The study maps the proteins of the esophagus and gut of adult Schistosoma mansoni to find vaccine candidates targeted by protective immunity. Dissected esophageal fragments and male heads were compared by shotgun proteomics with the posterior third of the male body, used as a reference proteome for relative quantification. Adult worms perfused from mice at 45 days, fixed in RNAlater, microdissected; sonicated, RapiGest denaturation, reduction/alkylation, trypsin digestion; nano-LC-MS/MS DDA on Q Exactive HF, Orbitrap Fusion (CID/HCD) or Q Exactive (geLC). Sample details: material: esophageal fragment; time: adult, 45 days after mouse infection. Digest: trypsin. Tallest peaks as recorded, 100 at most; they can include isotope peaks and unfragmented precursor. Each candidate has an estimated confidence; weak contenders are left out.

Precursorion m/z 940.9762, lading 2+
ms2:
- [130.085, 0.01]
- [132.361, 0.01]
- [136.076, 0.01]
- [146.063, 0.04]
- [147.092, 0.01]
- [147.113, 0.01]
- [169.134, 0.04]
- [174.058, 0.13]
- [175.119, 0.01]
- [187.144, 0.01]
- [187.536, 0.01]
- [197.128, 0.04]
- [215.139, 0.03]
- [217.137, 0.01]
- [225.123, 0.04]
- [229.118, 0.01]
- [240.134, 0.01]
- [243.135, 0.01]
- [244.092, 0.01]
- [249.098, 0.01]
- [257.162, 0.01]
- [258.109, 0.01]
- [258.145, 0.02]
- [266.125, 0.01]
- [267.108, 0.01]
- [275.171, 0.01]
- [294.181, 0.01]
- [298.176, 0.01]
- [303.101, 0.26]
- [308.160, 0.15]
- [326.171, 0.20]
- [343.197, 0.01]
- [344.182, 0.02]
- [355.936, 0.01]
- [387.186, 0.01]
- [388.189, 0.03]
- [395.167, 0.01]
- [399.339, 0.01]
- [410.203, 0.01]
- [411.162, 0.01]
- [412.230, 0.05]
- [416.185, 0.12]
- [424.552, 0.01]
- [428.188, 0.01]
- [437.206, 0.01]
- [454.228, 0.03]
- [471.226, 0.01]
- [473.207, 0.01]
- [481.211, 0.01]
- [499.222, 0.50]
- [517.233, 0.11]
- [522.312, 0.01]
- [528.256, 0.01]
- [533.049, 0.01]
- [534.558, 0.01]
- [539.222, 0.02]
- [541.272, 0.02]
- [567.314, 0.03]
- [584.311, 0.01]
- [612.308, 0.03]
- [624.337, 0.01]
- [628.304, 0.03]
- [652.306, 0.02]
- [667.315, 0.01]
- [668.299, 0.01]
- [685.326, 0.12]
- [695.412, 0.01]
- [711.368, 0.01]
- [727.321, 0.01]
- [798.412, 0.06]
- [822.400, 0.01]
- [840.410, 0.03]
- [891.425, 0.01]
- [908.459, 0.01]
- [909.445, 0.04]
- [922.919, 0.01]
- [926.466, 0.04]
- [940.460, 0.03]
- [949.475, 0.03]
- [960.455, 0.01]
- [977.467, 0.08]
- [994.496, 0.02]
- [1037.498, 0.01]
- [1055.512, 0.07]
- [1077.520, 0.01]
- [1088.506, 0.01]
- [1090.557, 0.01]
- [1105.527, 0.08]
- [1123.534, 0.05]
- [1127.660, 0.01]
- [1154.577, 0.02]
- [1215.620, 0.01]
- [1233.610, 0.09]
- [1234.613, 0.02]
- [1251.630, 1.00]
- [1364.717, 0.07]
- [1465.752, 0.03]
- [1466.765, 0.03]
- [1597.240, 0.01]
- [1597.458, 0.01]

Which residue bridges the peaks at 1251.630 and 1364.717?
The gap is 113.087, which matches leucine or isoleucine (L/I), residue mass 113.084.

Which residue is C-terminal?
K, lysine.

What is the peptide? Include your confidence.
{"(ac)-MELTIPVEQIGSEHQK": "99%"}

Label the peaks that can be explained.
130.085 y1-NH3
146.063 a1
147.113 y1
169.134 int PV-CO
174.058 b1
187.144 int LT-CO
197.128 int PV
215.139 int LT
225.123 int EL-H2O
229.118 int VE
243.135 int EL
249.098 int EH-H2O
257.162 y2-H2O
258.109 int EQ
258.145 y2-NH3
266.125 int HQ
267.108 int EH
275.171 y2
303.101 b2
308.160 int PVE-H2O
326.171 int PVE
344.182 int ELT
387.186 int IGSE
388.189 a3
395.167 int EHQ
411.162 int GSEH
412.230 y3
416.185 b3
454.228 int PVEQ
499.222 b4-H2O
517.233 b4
528.256 y9(2+)
541.272 y4
567.314 int PVEQI
612.308 b5-H2O
624.337 int PVEQIG
628.304 y5
667.315 y6-H2O
668.299 y6-NH3
685.326 y6
798.412 y7
908.459 y8-H2O
909.445 y8-NH3
926.466 y8
1037.498 y9-H2O
1055.512 y9
1154.577 y10
1251.630 y11
1364.717 y12
1465.752 y13
1466.765 y13 isotope

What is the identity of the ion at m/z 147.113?
At m/z 147.113: y1, corresponding to the last residue (K), charge 1+.

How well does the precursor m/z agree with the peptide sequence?
The computed m/z is 940.9748; the error is therefore +1.5 ppm.

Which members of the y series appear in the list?
y1, y2, y3, y4, y5, y6, y7, y8, y9, y10, y11, y12 and y13.

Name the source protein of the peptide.
Agenet-like domain-containing protein (A0A3Q0KGB7), residues 1 to 16.